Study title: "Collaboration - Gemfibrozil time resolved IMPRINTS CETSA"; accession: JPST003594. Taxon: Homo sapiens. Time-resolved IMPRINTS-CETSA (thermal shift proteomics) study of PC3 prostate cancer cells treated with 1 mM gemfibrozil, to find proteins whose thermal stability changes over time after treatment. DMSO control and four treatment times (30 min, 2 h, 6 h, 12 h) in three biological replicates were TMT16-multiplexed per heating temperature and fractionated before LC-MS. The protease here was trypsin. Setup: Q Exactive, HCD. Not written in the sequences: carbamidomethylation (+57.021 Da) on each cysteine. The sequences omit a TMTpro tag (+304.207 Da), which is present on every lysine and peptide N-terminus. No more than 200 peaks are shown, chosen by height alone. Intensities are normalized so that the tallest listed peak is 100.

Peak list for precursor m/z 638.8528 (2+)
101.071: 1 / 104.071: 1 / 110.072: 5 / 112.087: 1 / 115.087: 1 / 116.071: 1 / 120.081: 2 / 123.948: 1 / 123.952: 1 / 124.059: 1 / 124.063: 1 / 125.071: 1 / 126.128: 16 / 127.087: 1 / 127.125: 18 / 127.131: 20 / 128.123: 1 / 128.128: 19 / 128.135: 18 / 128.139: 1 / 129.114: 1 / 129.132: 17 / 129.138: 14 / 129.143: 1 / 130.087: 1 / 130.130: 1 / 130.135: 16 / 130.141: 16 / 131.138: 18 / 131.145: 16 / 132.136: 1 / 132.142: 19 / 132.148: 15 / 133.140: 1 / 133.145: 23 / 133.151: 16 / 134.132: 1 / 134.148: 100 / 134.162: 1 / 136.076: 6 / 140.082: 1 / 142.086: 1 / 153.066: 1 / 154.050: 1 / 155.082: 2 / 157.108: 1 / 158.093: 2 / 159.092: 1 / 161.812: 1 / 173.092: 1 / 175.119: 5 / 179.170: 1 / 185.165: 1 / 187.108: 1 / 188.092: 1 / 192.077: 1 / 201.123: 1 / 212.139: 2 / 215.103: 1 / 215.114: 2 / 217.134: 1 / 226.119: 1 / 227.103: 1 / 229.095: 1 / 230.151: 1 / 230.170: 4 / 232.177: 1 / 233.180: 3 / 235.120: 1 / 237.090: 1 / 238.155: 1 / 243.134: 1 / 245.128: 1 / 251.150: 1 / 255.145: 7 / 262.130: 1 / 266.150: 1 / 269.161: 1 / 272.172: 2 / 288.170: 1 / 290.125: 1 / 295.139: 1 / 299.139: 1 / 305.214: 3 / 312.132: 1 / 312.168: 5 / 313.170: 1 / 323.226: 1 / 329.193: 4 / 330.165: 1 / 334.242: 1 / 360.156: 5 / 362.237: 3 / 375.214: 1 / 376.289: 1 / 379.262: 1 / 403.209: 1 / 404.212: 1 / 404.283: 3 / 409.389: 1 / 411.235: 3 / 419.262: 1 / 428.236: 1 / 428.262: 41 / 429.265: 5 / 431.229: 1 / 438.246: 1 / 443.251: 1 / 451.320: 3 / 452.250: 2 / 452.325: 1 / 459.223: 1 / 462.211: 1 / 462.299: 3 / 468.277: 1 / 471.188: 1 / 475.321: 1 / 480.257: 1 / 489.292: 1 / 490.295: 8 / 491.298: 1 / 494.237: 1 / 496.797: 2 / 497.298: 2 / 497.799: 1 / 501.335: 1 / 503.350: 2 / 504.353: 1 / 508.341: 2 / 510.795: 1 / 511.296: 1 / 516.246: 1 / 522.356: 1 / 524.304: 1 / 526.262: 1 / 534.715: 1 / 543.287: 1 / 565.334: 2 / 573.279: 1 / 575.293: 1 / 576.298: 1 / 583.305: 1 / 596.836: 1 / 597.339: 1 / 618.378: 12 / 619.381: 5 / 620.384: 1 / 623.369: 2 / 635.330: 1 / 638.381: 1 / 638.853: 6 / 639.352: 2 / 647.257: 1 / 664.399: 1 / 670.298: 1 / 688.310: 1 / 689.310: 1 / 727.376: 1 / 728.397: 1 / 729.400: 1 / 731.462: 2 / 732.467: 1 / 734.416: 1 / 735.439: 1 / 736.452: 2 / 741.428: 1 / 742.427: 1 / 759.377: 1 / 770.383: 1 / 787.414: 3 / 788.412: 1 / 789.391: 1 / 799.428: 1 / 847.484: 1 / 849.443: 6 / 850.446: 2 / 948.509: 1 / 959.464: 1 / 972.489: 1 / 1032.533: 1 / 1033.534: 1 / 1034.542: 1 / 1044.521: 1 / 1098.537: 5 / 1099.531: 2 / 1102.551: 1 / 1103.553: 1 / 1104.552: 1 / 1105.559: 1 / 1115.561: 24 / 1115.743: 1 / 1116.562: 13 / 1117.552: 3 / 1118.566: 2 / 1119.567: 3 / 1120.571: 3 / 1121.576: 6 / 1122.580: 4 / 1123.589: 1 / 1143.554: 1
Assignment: GQPFDVGPR
Assignment confidence: 0.99
PTMs: only the fixed ones | Chemical formula: C51[13C]7H90N14[15N]2O16 | Calculated monoisotopic mass: 1275.6896 Da | Precursor error: +1.1 ppm | Intensity explained: 70% | Bonds covered: 7 of 8 | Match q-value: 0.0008 | Protein's organism: Homo sapiens | Neutral mass: 1275.691 Da
Ions assigned:
m/z 101.071: imm. Q
m/z 112.087: imm. R-NH3
m/z 120.081: imm. F
m/z 126.128: reporter
m/z 127.125: reporter
m/z 127.131: reporter
m/z 128.123: reporter
m/z 128.128: reporter
m/z 128.135: reporter
m/z 128.139: reporter
m/z 129.114: imm. R
m/z 129.132: reporter
m/z 129.138: reporter
m/z 129.143: reporter
m/z 130.130: reporter
m/z 130.135: reporter
m/z 130.141: reporter
m/z 131.138: reporter
m/z 131.145: reporter
m/z 132.136: reporter
m/z 132.142: reporter
m/z 132.148: reporter
m/z 133.140: reporter
m/z 133.145: reporter
m/z 133.151: reporter
m/z 134.148: reporter
m/z 157.108: y1-H2O
m/z 158.093: y1-NH3
m/z 175.119: y1
m/z 255.145: y2-NH3
m/z 272.172: y2
m/z 305.214: whole tag
m/z 312.168: y3-NH3
m/z 313.170: y3-NH3 isotope
m/z 329.193: y3
m/z 334.242: a1
m/z 360.156: PFD internal
m/z 362.237: b1
m/z 411.235: y4-NH3
m/z 428.262: y4
m/z 429.265: y4 isotope
m/z 459.223: PFDV internal
m/z 462.299: a2
m/z 490.295: b2
m/z 491.298: b2 isotope
m/z 516.246: PFDVG internal
m/z 526.262: y5-NH3
m/z 543.287: y5
m/z 638.853: prec++
m/z 639.352: prec++ isotope
m/z 734.416: b4
m/z 770.383: y7-NH3
m/z 787.414: y7
m/z 788.412: y7 isotope
m/z 849.443: b5
m/z 850.446: b5 isotope
m/z 948.509: b6